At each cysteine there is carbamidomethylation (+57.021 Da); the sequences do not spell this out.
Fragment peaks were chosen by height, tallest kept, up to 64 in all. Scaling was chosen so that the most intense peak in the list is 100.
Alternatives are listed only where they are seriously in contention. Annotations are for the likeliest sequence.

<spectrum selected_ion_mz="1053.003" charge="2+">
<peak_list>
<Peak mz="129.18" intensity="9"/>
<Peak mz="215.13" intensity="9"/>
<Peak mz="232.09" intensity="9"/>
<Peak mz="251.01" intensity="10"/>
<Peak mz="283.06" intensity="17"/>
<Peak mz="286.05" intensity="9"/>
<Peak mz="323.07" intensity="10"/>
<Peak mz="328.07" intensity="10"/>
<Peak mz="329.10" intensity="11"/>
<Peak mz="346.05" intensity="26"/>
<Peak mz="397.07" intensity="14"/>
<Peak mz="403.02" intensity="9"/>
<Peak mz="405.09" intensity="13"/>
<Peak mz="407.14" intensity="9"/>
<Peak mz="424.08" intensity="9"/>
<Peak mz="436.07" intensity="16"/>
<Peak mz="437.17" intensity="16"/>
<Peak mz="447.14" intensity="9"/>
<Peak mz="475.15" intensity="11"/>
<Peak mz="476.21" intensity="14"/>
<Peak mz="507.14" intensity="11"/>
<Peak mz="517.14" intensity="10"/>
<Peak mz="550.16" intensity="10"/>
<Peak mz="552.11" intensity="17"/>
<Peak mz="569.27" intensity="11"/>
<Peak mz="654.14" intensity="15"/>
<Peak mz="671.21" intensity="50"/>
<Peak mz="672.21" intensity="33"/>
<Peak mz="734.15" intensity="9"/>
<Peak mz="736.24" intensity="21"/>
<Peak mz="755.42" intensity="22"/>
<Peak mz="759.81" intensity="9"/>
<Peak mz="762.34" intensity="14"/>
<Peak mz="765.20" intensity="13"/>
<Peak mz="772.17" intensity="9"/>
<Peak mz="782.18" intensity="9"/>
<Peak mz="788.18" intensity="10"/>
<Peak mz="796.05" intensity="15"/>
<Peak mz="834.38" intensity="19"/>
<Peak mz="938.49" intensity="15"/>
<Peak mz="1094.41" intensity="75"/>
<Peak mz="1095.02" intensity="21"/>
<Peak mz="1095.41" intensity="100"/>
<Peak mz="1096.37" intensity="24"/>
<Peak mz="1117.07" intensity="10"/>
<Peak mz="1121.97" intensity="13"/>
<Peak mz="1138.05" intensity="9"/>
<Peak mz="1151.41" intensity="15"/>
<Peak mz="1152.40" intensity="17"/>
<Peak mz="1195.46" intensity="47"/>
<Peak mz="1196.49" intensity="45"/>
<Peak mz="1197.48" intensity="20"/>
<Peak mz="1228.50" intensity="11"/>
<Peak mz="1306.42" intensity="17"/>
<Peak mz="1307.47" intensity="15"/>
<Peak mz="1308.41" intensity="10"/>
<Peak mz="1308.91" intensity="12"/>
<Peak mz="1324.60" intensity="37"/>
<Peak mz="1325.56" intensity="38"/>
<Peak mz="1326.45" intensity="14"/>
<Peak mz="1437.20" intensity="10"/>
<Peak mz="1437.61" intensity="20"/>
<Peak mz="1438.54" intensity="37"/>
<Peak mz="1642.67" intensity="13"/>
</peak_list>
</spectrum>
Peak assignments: 232.09 -> y2 +GR; 346.05 -> y3 +N; 475.15 -> y4 +E; 671.21 -> y6 +PV; 834.38 -> y7 +Y; 1094.41 -> y9 +PY; 1195.46 -> y10 +T; 1324.60 -> y11 +E; 1437.61 -> y12 +I; 328.07 -> y3-18; 329.10 -> y3-17; 283.06 -> b3-18; 447.14 -> b4-17; 436.07 -> a4; 1325.56 -> y11 13C
Peptide call: VNSYGFIETPYYPVENGR
Estimated confidence: 0.99
Elemental formula: C97H137N23O30; Theoretical neutral mass: 2103.9902 Da; Matched intensity: 33%; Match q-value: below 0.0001; Organism: Trichodesmium erythraeum; Measured neutral mass: 2103.991 Da

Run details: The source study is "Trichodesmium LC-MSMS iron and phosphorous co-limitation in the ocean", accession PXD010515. This one is from Trichodesmium erythraeum IMS101. The sample: strain: IMS101. Digestion was done with trypsin. Mass spectrometer used: Orbitrap Fusion. Fragment masses are of low resolution, good to about 0.5 m/z.